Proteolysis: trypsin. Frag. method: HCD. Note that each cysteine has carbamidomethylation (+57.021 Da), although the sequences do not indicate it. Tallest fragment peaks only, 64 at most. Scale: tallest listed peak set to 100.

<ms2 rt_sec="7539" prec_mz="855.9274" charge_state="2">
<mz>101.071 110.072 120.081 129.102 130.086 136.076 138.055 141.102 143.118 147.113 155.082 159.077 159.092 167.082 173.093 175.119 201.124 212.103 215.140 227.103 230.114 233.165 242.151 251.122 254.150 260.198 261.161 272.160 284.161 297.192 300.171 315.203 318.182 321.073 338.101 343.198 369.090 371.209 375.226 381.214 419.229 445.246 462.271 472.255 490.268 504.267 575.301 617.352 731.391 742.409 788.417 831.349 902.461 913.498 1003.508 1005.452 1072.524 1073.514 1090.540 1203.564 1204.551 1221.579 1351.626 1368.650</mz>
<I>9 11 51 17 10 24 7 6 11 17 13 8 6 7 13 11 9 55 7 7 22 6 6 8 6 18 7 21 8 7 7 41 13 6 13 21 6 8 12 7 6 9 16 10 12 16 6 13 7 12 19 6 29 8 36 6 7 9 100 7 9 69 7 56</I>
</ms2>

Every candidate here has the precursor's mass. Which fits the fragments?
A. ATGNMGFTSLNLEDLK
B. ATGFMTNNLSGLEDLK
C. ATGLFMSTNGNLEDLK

Selected: C, ATGLFMSTNGNLEDLK.

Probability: 99%
Peak assignments:
120.081 immonium F
129.102 y1-H2O
130.086 y1-NH3
147.113 y1
155.082 b2-H2O
159.077 int(TG)
173.093 b2
212.103 b3-H2O
230.114 b3
233.165 int(LF-CO)
254.150 int(TGL-H2O)
260.198 y2
261.161 int(LF)
272.160 int(TGL)
315.203 a4
318.182 int(GLF)
343.198 b4
375.226 y3
419.229 int(TGLF)
462.271 a5
472.255 b5-H2O
490.268 b5
504.267 y4
617.352 y5
731.391 y6
788.417 y7
902.461 y8
1003.508 y9
1072.524 y10-H2O
1073.514 y10-NH3
1090.540 y10
1203.564 y11-H2O
1204.551 y11-NH3
1221.579 y11
1351.626 y12-NH3
1368.650 y12